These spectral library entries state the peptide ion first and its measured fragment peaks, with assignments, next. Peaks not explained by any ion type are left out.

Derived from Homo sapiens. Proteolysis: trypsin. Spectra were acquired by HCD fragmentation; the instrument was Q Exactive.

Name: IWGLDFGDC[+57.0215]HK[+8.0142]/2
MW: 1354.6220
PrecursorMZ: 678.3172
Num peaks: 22
110.071 42 immonium H
120.081 36 immonium F
137.116 22 y1-H2O
143.118 10 internal-GL-CO
155.127 11 y1
159.091 85 immonium W
171.112 11 internal-GL
244.109 22 internal-WG
272.175 84 a2
274.175 19 y2-H2O
292.185 32 y2
298.096 17 internal-C[+57.0215]H
300.169 46 b2
357.191 41 b3
452.216 47 y3
613.260 11 y10-NH3 2+
624.262 33 y5
771.330 63 y6
886.356 47 y7
999.438 12 y8
1038.451 12 y9-H2O
1056.463 100 y9
How sure: near certain, 98%

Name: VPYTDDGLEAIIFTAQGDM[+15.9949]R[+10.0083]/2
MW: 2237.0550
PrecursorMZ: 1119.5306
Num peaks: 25
136.076 72 immonium Y
169.134 80 a2
197.129 100 b2
268.164 89 y2-CH4SO
332.161 79 y2
344.159 29 internal-PYT-H2O
362.172 50 internal-PYT
504.212 18 y4
592.223 63 internal-PYTDD
691.293 40 b6
740.352 44 y7-CH4SO
804.348 32 y7
887.420 73 y8-CH4SO
951.422 86 y8
990.432 34 b9
1061.013 22 y19-H2O 2+
1061.467 43 b10
1064.505 86 y9
1113.582 45 y10-CH4SO
1177.579 32 y10
1184.626 59 y11-CH4SO
1248.608 40 y11
1313.656 52 y12-CH4SO
1377.657 19 y12
1483.759 33 y14-CH4SO
How sure: near certain, 99%

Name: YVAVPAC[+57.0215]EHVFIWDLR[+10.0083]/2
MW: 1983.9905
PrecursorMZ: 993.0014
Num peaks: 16
120.081 13 immonium F
136.075 32 immonium Y
159.091 7 immonium W
185.128 16 y1
197.128 8 internal-VP
235.144 50 a2
263.139 87 b2
298.211 65 y2
334.175 100 b3
595.229 10 internal-PAC[+57.0215]EH
599.318 10 y4
776.882 31 y12 2+
859.469 15 y6
958.541 8 y7
1095.592 10 y8
1552.752 54 y12
How sure: near certain, 99%